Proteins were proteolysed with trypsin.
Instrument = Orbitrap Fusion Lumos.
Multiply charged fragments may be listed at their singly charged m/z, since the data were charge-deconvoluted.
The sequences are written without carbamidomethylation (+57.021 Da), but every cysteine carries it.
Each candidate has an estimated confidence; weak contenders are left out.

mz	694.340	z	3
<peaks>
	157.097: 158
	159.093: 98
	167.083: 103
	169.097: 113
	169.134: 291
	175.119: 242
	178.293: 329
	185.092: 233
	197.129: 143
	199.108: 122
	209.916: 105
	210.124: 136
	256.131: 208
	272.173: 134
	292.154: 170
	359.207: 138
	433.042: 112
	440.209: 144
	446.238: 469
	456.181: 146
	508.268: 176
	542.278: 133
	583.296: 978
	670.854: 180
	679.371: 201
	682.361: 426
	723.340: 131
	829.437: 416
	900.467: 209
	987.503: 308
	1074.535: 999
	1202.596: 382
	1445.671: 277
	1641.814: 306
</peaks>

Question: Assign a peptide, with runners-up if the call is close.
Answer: GPTPSPVNEQSSAFVHSSPR
Conf.: 99%
Alternative assignments: none

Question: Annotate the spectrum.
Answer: y1+ at 175.119, y2+ at 272.173, y3+ at 359.207, y4+ at 446.238, y5+ at 583.296, y5++ at 292.154, y6+ at 682.361, y7+ at 829.437, y8+ at 900.467, y9+ at 987.503, y10+ at 1074.535, y11+ at 1202.596, y13+ at 1445.671, y13++ at 723.340, y15+ at 1641.814, b3+ at 256.131, b5+ at 440.209, internal PS-CO at 157.097, internal PS-H2O at 167.083, internal PV-CO at 169.134, internal PS at 185.092, internal PV at 197.129, internal PT at 199.108

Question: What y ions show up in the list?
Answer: y1, y2, y3, y4, y5, y6, y7, y8, y9, y10, y11, y13 and y15.

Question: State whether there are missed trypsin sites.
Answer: No.

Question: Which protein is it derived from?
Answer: Junctional cadherin 5-associated protein (Jcad, Q5DTX6, Mus musculus), residues 482 to 501.

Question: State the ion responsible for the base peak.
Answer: The ion y10+ accounts for m/z 1074.535: the last 10 residues (SSAFVHSSPR), charge 1+.